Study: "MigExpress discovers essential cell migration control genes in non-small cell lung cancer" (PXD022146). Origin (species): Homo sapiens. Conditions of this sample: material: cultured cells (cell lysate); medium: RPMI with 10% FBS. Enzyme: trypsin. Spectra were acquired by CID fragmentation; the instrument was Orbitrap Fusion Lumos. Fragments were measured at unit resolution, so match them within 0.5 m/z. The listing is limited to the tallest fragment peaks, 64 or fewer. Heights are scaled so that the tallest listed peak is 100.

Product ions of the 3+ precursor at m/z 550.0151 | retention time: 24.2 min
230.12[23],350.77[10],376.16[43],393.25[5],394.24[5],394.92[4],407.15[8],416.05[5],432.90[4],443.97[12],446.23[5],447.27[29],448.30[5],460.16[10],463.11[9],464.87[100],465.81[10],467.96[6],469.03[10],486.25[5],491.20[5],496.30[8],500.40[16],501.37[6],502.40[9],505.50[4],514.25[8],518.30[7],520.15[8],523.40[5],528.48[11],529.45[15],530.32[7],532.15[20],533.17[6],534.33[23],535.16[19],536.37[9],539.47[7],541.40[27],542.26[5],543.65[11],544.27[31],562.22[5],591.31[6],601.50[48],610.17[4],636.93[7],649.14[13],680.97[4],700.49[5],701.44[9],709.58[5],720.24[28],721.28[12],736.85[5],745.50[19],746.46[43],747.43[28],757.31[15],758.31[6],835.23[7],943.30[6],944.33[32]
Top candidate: [+229.1629]-K[+229.1629]LLDASDAK[+229.1629] (almost certain)
Theoretical neutral mass: 1647.0176 Da
Precursor error: +3.6 ppm
Explained intensity: 39%
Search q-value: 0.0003
Source protein: Transcription elongation factor A protein 2 (TCEA2, Q15560)
Protein positions: 78-86
Taxon: Homo sapiens
Observed mass: 1647.023 Da
Labelled peaks:
  376.16 y1
  447.27 y2
  562.22 y3
  649.14 y4
  720.24 y5
  835.23 y6
  700.49 b2
  350.77 b2^2
  464.87 b4^2
  500.40 b5^2
  543.65 b6^2
  601.50 b7^2
  636.93 b8^2
  448.30 y2 isotope
  721.28 y5 isotope